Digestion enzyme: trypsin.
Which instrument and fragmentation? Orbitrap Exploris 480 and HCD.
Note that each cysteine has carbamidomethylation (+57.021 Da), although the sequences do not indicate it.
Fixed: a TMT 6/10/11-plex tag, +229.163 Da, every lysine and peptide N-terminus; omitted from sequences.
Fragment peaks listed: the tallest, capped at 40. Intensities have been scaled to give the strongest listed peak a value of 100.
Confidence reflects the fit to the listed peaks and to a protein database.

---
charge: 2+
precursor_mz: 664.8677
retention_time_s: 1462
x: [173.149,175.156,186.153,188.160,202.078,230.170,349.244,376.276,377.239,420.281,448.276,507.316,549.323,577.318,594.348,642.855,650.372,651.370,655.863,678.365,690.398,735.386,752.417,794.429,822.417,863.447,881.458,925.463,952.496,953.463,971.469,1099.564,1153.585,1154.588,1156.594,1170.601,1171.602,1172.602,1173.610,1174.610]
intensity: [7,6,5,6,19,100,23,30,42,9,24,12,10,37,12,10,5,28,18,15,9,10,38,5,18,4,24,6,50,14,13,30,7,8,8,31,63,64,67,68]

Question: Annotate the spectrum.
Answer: y1 +K (376.276) | y2 +M (507.316) | y3 +S (594.348) | y4 +G (651.370) | y5 +T (752.417) | y6 +E (881.458) | y7 +A (952.496) | b1 +F (377.239) | b2 +A (448.276) | b3 +E (577.318) | b4 +T (678.365) | b5 +G (735.386) | b6 +S (822.417) | b7 +M (953.463) | y6-H2O (863.447) | a1 (349.244) | a2 (420.281) | a3 (549.323) | a4 (650.372) | a6 (794.429) | a7 (925.463) | precursor-H2O++ (655.863) | intact tag (230.170)

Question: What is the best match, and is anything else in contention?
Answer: FAETGSMK [near certain]

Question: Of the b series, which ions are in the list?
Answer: b1, b2, b3, b4, b5, b6 and b7.

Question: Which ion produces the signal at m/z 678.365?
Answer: m/z 678.365 = b4; the first 4 residues (FAET), charge 1+.